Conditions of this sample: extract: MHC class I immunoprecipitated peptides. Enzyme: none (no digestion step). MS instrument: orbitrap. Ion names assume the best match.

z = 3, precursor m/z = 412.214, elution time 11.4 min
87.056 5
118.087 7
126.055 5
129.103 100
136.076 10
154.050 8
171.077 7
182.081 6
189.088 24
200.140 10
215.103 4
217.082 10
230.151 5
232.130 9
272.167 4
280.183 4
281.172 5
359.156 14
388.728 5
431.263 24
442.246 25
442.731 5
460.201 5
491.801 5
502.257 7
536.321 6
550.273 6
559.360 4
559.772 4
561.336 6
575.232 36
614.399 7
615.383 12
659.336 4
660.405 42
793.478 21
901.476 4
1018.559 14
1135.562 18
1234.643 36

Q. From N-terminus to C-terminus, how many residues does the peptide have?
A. 11 residues.

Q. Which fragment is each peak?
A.
y1: 118.087
y2: 232.130
y4: 431.263
y5: 559.360
y5++: 280.183
y6: 660.405
y9: 1018.559
b2: 217.082
b4: 460.201
b5: 575.232
b9++: 502.257
y2-NH3: 215.103
b10-H2O++: 550.273
a2: 189.088
internal KDD: 359.156
immonium N: 87.056

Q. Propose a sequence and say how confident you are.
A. SEKDDTKAKNV (0.99)